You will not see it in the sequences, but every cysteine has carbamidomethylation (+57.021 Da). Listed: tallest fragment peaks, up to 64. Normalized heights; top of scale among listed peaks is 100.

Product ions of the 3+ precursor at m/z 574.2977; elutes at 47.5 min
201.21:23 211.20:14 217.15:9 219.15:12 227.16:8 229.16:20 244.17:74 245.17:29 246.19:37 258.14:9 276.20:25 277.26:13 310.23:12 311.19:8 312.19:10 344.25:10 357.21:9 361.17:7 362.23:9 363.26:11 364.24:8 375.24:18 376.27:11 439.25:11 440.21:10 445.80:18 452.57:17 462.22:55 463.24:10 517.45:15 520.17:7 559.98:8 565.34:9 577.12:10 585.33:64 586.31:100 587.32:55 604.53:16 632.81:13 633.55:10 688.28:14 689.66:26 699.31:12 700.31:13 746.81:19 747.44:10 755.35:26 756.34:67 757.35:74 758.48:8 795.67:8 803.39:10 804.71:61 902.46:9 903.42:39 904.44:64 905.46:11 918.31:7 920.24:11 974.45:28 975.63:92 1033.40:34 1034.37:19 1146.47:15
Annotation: -
Plausible peptides: none found

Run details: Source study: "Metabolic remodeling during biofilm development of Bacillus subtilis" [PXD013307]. The sample analysed here came from Bacillus subtilis subsp. subtilis NCIB 3610 = ATCC 6051 = DSM 10. Recorded for this sample: strain: NCIB 3610; material: pellicle biofilm cells; time: 32 h. For digestion, trypsin was used. Ion dissociation was performed by HCD. MS2 resolution: low (0.5 m/z tolerance).